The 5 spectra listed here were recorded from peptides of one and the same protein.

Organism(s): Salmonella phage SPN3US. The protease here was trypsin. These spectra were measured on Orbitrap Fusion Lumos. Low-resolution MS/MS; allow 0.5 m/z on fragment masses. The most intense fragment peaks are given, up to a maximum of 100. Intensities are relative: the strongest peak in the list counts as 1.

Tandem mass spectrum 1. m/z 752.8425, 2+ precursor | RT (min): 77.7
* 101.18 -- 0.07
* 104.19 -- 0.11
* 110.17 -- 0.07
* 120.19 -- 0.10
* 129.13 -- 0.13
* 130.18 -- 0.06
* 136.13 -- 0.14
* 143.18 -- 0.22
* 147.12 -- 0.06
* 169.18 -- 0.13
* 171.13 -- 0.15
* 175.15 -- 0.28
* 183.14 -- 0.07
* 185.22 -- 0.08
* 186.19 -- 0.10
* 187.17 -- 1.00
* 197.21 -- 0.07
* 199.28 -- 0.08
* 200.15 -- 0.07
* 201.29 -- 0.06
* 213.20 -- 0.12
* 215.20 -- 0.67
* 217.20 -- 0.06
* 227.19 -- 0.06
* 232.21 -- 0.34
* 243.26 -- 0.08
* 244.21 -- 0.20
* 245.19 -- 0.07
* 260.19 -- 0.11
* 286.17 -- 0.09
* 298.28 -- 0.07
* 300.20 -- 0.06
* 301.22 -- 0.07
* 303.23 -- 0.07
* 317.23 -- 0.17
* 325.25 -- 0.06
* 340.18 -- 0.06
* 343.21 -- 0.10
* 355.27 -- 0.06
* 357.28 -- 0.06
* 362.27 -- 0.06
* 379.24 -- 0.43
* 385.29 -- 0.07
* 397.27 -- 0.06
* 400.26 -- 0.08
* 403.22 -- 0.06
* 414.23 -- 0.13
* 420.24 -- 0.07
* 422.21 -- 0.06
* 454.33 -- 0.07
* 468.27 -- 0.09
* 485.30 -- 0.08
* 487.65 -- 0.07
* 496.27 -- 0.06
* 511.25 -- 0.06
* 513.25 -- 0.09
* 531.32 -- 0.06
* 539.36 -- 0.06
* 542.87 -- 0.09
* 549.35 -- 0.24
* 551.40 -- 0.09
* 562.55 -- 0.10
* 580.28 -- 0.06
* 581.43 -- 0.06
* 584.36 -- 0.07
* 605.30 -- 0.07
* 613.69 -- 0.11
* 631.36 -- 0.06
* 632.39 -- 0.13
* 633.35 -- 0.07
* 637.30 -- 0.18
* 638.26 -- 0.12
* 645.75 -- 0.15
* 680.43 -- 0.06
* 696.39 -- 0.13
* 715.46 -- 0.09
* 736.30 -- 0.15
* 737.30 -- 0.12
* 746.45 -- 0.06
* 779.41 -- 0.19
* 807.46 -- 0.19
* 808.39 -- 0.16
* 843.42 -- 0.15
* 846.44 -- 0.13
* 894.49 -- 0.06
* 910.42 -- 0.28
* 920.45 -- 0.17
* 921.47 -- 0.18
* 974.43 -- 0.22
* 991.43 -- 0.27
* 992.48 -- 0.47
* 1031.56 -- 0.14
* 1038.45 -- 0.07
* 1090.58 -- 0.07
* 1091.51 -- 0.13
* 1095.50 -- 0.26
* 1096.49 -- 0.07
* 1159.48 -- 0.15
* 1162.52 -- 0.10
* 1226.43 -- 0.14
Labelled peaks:
y(1)+ +R	175.15
y(2)+ +G	232.21
y(3)+ +F	379.24
y(5)+ +GI	549.35
y(6)+ +M(ox)	696.39
y(7)+ +M(ox)	843.42
y(7)++	422.21
y(8)+ +M	974.43
y(10)+ +GQ	1159.48
y(10)++	580.28
y(11)++ +M	645.75
b(2)+ +TL	215.20
b(4)+ +MG	403.22
y(3)-NH3+	362.27
b(2)-H2O+	197.21
b(4)-H2O+	385.29
b(5)-H2O+	513.25
a(2)+	187.17
immonium M	104.19
immonium F	120.19
Interpretation: TLMGQMM(ox)M(ox)GIFGR 95%

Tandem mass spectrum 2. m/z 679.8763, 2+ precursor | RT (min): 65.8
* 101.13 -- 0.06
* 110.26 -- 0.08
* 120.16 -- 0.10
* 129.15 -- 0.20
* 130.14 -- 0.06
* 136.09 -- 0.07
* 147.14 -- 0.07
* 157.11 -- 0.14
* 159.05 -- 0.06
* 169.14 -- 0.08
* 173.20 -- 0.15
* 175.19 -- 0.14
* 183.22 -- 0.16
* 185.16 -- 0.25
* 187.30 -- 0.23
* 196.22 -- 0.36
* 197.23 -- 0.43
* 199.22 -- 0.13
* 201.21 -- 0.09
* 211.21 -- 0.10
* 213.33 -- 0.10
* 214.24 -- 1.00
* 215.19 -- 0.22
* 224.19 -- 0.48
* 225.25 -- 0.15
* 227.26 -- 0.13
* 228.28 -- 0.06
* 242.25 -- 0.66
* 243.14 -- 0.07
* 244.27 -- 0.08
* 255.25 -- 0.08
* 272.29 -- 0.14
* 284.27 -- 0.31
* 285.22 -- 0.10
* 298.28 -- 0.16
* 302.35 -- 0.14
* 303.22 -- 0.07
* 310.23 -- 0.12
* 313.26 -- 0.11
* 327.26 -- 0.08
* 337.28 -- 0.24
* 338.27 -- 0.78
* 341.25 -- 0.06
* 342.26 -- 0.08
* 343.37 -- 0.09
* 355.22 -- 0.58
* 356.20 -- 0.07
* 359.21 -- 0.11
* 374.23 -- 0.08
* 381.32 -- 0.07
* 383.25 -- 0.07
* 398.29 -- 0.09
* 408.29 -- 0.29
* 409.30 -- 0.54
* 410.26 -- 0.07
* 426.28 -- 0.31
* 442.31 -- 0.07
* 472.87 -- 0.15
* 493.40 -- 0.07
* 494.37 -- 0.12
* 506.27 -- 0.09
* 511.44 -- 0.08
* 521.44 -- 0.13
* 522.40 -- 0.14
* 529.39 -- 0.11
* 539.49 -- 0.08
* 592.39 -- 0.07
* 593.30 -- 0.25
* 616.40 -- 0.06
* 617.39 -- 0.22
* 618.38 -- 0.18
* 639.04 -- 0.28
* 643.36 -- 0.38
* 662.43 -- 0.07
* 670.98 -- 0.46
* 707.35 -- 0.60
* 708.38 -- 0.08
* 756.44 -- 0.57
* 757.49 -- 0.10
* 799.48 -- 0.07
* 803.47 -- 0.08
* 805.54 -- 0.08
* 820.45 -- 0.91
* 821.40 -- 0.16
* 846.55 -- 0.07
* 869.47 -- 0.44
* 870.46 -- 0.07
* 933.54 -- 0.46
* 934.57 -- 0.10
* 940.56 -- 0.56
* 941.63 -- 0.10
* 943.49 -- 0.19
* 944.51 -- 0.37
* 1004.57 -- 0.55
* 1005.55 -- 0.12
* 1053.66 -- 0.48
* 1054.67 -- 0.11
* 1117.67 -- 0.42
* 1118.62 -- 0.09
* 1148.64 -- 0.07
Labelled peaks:
y(1)+ +R	175.19
y(2)+ +P	272.29
y(3)+ +S	359.21
y(4)+ +M(ox)	506.27
y(5)+ +S	593.30
y(6)+ +N	707.35
y(7)+ +L	820.45
y(8)+ +I	933.54
y(9)+ +A	1004.57
y(10)+ +L	1117.67
b(2)+ +QL	242.25
b(3)+ +L	355.22
b(4)+ +A	426.28
b(5)+ +I	539.49
y(1)-H2O+	157.11
y(2)-NH3+	255.25
y(3)-H2O+	341.25
y(3)-NH3+	342.26
b(2)-H2O+	224.19
b(3)-H2O+	337.28
b(3)-NH3+	338.27
b(4)-H2O+	408.29
b(4)-NH3+	409.30
b(5)-H2O+	521.44
b(5)-NH3+	522.40
a(1)+	101.13
a(2)+	214.24
a(3)+	327.26
a(4)+	398.29
a(5)+	511.44
prec-H2O++	670.98
b(3)+ isotope	356.20
b(4)-NH3+ isotope	410.26
y(6)+ isotope	708.38
y(7)+ isotope	821.40
y(8)+ isotope	934.57
y(9)+ isotope	1005.55
y(10)+ isotope	1118.62
Interpretation: QLLAILNSM(ox)SPR 99%

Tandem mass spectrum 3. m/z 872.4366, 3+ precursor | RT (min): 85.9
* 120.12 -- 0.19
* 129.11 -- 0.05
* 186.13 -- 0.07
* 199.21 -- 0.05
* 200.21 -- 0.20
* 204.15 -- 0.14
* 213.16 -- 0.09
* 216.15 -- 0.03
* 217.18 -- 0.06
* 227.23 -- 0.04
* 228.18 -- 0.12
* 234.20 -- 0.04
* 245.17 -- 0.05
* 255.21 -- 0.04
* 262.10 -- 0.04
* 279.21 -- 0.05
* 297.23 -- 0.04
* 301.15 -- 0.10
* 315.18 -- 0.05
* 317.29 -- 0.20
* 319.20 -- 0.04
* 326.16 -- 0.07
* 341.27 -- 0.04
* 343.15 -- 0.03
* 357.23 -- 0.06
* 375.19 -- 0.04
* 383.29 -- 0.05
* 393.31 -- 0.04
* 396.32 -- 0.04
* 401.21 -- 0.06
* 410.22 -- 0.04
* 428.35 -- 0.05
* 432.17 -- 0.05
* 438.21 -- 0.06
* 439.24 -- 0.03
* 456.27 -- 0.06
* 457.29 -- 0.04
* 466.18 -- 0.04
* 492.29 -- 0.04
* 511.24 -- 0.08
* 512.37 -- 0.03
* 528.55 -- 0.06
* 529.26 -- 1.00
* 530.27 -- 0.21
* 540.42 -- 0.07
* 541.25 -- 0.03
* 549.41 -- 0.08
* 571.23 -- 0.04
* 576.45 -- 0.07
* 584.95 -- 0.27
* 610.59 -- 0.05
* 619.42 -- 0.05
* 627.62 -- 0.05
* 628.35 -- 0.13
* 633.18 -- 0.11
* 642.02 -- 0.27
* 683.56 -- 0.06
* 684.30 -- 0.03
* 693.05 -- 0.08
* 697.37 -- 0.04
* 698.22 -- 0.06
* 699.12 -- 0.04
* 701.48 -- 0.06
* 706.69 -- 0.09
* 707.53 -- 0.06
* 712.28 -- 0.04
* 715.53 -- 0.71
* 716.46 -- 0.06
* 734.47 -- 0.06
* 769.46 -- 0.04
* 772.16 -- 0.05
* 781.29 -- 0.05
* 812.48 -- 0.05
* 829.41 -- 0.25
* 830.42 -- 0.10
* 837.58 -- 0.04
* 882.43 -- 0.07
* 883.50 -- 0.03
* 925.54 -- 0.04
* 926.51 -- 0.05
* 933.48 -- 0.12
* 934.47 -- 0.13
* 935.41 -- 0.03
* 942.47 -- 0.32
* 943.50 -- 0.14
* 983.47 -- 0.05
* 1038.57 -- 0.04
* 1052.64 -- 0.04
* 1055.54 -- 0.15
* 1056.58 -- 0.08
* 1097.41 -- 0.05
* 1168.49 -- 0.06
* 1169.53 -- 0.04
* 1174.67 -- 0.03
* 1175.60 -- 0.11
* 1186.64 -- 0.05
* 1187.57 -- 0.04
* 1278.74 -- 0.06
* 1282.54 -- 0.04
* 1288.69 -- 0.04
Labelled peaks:
y(2)+ +GK	204.15
y(3)+ +L	317.29
y(4)+ +D	432.17
y(5)+ +P	529.26
y(6)+ +V	628.35
y(8)+ +NS	829.41
y(9)+ +I	942.47
y(10)+ +I	1055.54
y(11)+ +M	1186.64
b(2)+ +NI	228.18
b(3)+ +M(ox)	375.19
b(6)+ +EAH	712.28
b(8)+ +GL	882.43
b(9)+ +T	983.47
b(10)+ +N	1097.41
b(11)+ +A	1168.49
b(11)++	584.95
b(12)+ +N	1282.54
b(12)++	642.02
y(1)-H2O+	129.11
y(2)-H2O+	186.13
y(5)-H2O+	511.24
y(7)-H2O+	697.37
y(10)-NH3+	1038.57
a(2)+	200.21
b(12)-H2O++ or b(12)-NH3++	633.18
b(13)++ or y(7)+	715.53
immonium F	120.12
y(5)-H2O+ isotope	512.37
y(5)+ isotope	530.27
y(8)+ isotope	830.42
b(8)+ isotope	883.50
y(9)+ isotope	943.50
b(11)+ isotope	1169.53
y(11)+ isotope	1187.57
Interpretation: NIM(ox)EAHGLTNANFMIINSVPDLGK 99%

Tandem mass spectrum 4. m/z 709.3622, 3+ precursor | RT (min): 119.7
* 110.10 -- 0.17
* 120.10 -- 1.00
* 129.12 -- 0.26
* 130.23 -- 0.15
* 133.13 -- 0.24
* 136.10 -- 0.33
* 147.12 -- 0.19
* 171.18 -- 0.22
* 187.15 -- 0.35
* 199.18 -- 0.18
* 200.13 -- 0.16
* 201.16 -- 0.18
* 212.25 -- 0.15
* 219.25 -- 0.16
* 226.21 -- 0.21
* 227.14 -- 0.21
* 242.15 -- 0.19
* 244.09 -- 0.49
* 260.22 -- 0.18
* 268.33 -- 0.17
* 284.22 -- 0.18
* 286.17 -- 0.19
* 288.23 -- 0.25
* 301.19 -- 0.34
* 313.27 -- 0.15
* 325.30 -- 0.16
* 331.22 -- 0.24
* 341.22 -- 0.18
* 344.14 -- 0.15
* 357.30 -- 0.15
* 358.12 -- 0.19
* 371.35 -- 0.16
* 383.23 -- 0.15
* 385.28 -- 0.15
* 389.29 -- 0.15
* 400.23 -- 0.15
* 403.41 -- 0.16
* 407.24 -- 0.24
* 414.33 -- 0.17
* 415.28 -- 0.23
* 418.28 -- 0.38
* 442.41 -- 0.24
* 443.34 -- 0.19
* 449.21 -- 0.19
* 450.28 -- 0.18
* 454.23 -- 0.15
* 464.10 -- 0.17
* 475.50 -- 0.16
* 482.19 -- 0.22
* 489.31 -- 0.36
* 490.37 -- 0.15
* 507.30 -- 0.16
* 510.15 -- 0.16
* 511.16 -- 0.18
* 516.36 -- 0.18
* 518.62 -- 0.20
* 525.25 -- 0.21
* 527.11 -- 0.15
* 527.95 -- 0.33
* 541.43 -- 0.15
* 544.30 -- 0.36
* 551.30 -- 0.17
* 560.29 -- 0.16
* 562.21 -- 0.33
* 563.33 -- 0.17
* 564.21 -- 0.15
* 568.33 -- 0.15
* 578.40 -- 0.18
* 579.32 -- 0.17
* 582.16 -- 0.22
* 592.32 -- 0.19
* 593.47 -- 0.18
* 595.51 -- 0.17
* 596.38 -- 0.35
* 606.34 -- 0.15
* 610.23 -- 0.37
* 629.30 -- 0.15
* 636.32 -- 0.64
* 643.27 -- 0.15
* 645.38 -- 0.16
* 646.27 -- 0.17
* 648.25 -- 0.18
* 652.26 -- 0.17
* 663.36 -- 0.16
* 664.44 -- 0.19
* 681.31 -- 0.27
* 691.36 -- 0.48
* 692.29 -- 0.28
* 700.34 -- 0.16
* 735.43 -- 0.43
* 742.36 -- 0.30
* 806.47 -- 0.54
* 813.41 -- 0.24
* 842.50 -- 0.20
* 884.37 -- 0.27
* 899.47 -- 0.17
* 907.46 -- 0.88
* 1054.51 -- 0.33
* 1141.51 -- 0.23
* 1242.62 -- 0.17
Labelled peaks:
y(1)+ +K	147.12
y(2)+ +L	260.22
y(3)+ +A	331.22
y(4)+ +S	418.28
y(5)+ +A	489.31
y(6)+ +F	636.32
y(7)+ +V	735.43
y(8)+ +A	806.47
y(9)+ +T	907.46
y(10)+ +F	1054.51
y(10)++	527.95
y(12)+ +TS	1242.62
b(2)+ +DQ	244.09
b(3)+ +N	358.12
b(5)+ +GE	544.30
b(6)+ +V	643.27
b(8)+ +VA	813.41
b(9)+ +A	884.37
b(12)++ +TSF	610.23
y(1)-H2O+	129.12
y(2)-H2O+	242.15
y(4)-H2O+	400.23
b(7)+ or y(15)++	742.36
immonium F	120.10
y(5)+ isotope	490.37
Interpretation: DQNGEVVAATSFTAVFASALK 99%

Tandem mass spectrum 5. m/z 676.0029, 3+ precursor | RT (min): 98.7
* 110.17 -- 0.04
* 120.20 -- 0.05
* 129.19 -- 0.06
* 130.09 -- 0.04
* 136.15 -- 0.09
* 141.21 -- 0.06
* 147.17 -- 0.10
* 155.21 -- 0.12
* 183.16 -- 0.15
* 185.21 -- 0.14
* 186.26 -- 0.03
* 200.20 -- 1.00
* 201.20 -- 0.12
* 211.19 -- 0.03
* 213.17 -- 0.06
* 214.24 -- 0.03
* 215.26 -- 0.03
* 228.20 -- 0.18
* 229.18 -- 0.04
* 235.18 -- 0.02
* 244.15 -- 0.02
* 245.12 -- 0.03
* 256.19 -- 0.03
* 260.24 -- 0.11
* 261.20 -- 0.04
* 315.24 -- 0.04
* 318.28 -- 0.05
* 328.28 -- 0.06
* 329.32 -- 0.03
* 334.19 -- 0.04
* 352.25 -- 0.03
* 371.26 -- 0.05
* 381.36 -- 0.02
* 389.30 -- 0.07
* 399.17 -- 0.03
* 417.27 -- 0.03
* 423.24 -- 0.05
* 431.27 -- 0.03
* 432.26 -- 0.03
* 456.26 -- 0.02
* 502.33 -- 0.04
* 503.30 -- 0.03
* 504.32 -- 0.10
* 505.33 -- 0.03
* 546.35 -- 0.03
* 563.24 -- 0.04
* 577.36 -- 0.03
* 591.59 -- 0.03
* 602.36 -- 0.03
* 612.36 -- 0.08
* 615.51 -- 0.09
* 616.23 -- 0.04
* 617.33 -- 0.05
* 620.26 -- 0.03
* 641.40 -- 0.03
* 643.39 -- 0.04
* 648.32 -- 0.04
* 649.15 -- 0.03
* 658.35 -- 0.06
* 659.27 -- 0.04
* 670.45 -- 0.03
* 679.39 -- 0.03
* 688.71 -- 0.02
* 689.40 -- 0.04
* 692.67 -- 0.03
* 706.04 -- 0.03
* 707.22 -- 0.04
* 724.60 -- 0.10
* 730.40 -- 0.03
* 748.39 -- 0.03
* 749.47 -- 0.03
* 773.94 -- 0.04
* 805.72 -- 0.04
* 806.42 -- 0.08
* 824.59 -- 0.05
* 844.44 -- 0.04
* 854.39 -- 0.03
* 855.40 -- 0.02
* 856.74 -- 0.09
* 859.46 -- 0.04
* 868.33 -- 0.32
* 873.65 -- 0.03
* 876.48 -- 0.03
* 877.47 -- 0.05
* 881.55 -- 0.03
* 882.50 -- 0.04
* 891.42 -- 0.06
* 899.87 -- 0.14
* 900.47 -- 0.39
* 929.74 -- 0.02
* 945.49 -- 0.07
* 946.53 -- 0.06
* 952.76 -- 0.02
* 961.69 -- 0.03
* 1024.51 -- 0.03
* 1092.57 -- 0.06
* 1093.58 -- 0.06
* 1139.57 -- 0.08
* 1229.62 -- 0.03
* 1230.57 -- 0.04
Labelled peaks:
y(1)+ +K	147.17
y(2)+ +L	260.24
y(3)+ +E	389.30
y(4)+ +D	504.32
y(5)+ +L	617.33
y(6)+ +L	730.40
y(7)+ +N	844.44
y(8)+ +T	945.49
y(9)+ +F	1092.57
y(10)+ +H	1229.62
y(10)++	615.51
y(12)++ +AM(ox)	724.60
y(14)++ +TY	856.74
y(15)++ +S	899.87
b(2)+ +NI	228.20
b(3)+ +S	315.24
y(1)-H2O+	129.19
y(3)-H2O+	371.26
b(2)-NH3+	211.19
a(2)+	200.20
immonium H	110.17
immonium F	120.20
immonium Y	136.15
y(4)+ isotope	505.33
Interpretation: NISTYAM(ox)HFTNLLDELK 99%

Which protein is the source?
Uncharacterized protein (SPN3US_0022, G5DEB5).

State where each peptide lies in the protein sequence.
NISTYAMHFTNLLDELK (55-71), NIMEAHGLTNANFMIINSVPDLGK (150-173), TLMGQMMMGIFGR (182-194), QLLAILNSMSPR (415-426), DQNGEVVAATSFTAVFASALK (427-447).

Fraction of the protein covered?
14% of the sequence (87 out of 617 residues).